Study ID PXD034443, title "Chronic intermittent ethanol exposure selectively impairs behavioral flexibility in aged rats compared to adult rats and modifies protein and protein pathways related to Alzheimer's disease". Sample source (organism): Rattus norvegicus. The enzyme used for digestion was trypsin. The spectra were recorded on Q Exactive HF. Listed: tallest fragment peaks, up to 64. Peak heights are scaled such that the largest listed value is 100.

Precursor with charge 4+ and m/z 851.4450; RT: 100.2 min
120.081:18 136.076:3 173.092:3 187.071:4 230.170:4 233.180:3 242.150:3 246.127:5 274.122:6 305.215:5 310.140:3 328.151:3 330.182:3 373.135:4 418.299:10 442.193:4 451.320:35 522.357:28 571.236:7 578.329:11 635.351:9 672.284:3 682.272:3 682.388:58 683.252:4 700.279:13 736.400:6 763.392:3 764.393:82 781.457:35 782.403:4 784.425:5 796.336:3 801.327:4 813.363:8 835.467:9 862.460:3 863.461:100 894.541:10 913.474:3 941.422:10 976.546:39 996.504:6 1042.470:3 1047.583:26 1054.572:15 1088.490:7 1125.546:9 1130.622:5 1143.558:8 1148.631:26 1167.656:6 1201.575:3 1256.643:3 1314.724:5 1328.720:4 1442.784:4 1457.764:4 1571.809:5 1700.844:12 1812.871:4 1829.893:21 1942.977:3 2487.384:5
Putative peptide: [TMTpro]-LC[Carbamidomethyl]GEVLATPTENEEIQFLC[Carbamidomethyl]IVC[Carbamidomethyl]AK[TMTpro]
Probability: 0.99
Chemical formula: C136[13C]14H246N32[15N]4O46S3
Matched intensity: 85%
Bonds covered: 17 of 23
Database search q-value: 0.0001
Source protein: FHF complex subunit HOOK interacting protein 2A (Fhip2a, D4A3I5)
Location: 170-193
Peak annotations:
120.081 18 imm. F
136.076 3 n/a
173.092 3 internal-AT
187.071 4 internal-GE
230.170 4 n/a
233.180 3 n/a
242.150 3 internal-IQ
246.127 5 internal-LC[Carbamidomethyl]-CO
274.122 6 internal-LC[Carbamidomethyl]
305.215 5 intact tag
310.140 3 internal-PTE-H2O
328.151 3 internal-PTE
330.182 3 n/a
373.135 4 internal-ENE
418.299 10 b1
442.193 4 internal-PTEN
451.320 35 y1
522.357 28 y2
571.236 7 internal-PTENE
578.329 11 b2
635.351 9 b3
672.284 3 n/a
682.272 3 n/a
682.388 58 y3
683.252 4 n/a
700.279 13 internal-PTENEE
736.400 6 a4
763.392 3 n/a
764.393 82 b4
781.457 35 y4
782.403 4 n/a
784.425 5 n/a
796.336 3 n/a
801.327 4 n/a
813.363 8 n/a
835.467 9 a5
862.460 3 n/a
863.461 100 b5
894.541 10 y5
913.474 3 n/a
941.422 10 n/a
976.546 39 b6
996.504 6 n/a
1042.470 3 n/a
1047.583 26 b7
1054.572 15 y6
1088.490 7 n/a
1125.546 9 n/a
1130.622 5 b8-H2O
1143.558 8 n/a
1148.631 26 b8
1167.656 6 y7
1201.575 3 n/a
1256.643 3 n/a
1314.724 5 y8
1328.720 4 b10-H2O
1442.784 4 y9
1457.764 4 b11-H2O
1571.809 5 b12-H2O
1700.844 12 b13-H2O
1812.871 4 n/a
1829.893 21 b14-H2O
1942.977 3 b15-H2O
2487.384 5 n/a